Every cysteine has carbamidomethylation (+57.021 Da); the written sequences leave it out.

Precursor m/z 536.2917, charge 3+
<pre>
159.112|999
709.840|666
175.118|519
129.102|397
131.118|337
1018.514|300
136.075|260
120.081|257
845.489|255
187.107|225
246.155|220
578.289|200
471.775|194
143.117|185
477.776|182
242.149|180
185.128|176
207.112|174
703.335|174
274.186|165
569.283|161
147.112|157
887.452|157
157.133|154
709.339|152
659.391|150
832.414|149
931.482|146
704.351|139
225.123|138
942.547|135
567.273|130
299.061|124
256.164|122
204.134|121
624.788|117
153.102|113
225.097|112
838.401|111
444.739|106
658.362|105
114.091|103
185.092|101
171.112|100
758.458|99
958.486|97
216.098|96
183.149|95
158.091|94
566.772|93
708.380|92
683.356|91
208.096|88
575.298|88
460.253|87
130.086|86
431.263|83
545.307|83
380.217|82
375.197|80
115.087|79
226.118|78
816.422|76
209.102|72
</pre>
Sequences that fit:
1. LQPLHSVQETVAER, probability 99%
Modified residues: none; Chemical formula: C69H115N21O23; Precursor error: +3.6 ppm; Explained intensity: 21%; Bonds covered: 8 of 13; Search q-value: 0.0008; Protein match: NADP-dependent oxidoreductase domain-containing protein (PTTT1_LOCUS48440, A0A8J9SI67); Species: Phaeodactylum tricornutum; Measured neutral mass: 1605.853 Da; Order not shown by the fragments: L1-Q2, P3-L4, E9-V11, A12-E13
Annotated peaks:
<pre>
159.112|999 (?)
709.840|666 (?)
175.118|519 (y1)
129.102|397 (?)
131.118|337 (?)
1018.514|300 (y9)
136.075|260 (?)
120.081|257 (?)
845.489|255 (?)
187.107|225 (?)
246.155|220 (?)
578.289|200 (y10 2+)
471.775|194 (?)
143.117|185 (?)
477.776|182 (?)
242.149|180 (b2)
185.128|176 (?)
207.112|174 (?)
703.335|174 (?)
274.186|165 (?)
569.283|161 (y10-H2O 2+)
147.112|157 (?)
887.452|157 (?)
157.133|154 (?)
709.339|152 (?)
659.391|150 (?)
832.414|149 (y7)
931.482|146 (y8)
704.351|139 (y6)
225.123|138 (b2-NH3)
942.547|135 (?)
567.273|130 (?)
299.061|124 (?)
256.164|122 (?)
204.134|121 (?)
624.788|117 (?)
153.102|113 (?)
225.097|112 (?)
838.401|111 (?)
444.739|106 (?)
658.362|105 (b6-H2O)
114.091|103 (?)
185.092|101 (?)
171.112|100 (?)
758.458|99 (?)
958.486|97 (?)
216.098|96 (?)
183.149|95 (?)
158.091|94 (y1-NH3)
566.772|93 (?)
708.380|92 (?)
683.356|91 (y12 2+)
208.096|88 (?)
575.298|88 (?)
460.253|87 (?)
130.086|86 (?)
431.263|83 (?)
545.307|83 (?)
380.217|82 (?)
375.197|80 (y3)
115.087|79 (?)
226.118|78 (?)
816.422|76 (?)
209.102|72 (?)
</pre>

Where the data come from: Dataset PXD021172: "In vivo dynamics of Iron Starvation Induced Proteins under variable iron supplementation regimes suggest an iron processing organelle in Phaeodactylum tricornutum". Sample origin: Phaeodactylum tricornutum. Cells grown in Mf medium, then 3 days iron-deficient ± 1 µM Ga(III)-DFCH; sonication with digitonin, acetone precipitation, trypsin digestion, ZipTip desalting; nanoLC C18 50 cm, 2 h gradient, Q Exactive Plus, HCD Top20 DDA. Conditions of this sample: material: cells. The proteins were cleaved with trypsin. Data were collected on Q Exactive Plus.